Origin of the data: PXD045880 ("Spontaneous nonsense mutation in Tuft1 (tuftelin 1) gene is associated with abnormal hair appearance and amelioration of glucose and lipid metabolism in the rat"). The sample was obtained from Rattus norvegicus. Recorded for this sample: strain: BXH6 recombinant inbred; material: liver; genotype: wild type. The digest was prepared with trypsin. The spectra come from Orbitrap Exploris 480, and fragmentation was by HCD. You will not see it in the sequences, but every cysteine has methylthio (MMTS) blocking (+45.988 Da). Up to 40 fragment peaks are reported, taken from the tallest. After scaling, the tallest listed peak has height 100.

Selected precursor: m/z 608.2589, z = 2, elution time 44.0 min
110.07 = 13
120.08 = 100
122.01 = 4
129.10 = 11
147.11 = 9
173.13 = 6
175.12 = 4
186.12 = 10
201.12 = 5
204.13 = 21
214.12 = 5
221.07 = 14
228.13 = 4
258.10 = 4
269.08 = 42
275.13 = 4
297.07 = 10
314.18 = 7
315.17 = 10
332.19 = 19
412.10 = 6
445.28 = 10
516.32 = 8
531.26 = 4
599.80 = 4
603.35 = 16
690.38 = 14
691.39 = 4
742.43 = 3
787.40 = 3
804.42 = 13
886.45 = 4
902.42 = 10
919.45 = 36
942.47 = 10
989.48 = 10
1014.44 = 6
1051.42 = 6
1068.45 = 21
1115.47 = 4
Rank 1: FCDNSSAIQGK
Confidence: 99%
Not ruled out: none in contention
Mods: only the fixed ones
Formula: C49H78N14O18S2
Theoretical neutral mass: 1214.5060 Da
Precursor error: -2.3 ppm
Bond coverage: 10 of 10
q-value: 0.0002
Taxon: Rattus norvegicus
Neutral mass: 1214.503 Da
Order not shown by the fragments: none
Labelled peaks:
imm. F: 120.08
y1-18: 129.10
y1: 147.11
y2-18: 186.12
y2: 204.13
a2: 269.08
b2: 297.07
y3-18: 314.18
y3-17: 315.17
y3: 332.19
b3: 412.10
y4: 445.28
y5: 516.32
y6: 603.35
y7: 690.38
y8-17: 787.40
y8: 804.42
y9-17: 902.42
y9: 919.45
y10-17: 1051.42
y10: 1068.45